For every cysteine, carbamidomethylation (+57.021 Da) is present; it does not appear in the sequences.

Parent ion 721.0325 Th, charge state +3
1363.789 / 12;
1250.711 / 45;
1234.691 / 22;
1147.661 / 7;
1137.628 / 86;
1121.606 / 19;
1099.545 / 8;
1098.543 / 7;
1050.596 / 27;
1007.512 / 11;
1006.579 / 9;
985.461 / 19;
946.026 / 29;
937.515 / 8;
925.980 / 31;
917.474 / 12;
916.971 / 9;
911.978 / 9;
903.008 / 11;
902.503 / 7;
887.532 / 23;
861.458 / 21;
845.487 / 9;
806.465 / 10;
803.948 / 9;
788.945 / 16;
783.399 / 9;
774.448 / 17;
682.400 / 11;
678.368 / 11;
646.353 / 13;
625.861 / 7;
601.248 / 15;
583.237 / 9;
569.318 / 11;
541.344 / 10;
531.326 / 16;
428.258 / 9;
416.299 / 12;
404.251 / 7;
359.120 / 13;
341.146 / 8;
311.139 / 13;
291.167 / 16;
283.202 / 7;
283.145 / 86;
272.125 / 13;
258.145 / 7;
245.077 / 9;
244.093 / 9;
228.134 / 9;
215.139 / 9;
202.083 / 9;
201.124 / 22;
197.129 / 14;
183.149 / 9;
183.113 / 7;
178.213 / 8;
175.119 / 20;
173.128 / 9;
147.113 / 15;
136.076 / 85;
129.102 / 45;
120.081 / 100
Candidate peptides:
- FYEDQN[+0.9840]LISYLKDDIKR (strong)
- FYEDQ[+0.9840]NLISYLKDDIKR (very weak)
Localization is not certain.
Modifications: deamidation on N6
Chemical formula: C98H149N23O32
Intensity explained: 64%
Bond coverage: 14 of 16
Marked peaks (best match): 120.081 F immonium, 1137.628 y9, 283.145 a2, 136.076 Y immonium, 1250.711 y10, 925.980 y15(2+), 1050.596 y8, 887.532 y7, 201.124 internal IS, 861.458 y14(2+), 175.119 y1, 774.448 y6, 531.326 y4, 646.353 y5, 359.120 internal DQN[+0.9840], 311.139 b2, 1363.789 y11, 917.474 y15-NH3(2+), 416.299 y3, 682.400 y11(2+), 569.318 y9(2+), 1007.512 y16(2+), 916.971 y15-H2O(2+), 803.948 y13(2+), 244.093 internal DQ, 173.128 internal IS-CO, 245.077 internal ED, 183.113 internal IS-H2O, 625.861 y10(2+)

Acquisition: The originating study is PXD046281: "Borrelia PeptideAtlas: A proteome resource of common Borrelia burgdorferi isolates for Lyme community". Sampled organism(s): Borreliella burgdorferi. Recorded for this sample: run type: fraction series; strain: B31-5A4; extract: total proteome, high pH reversed-phase fractionation; fraction: fraction 2.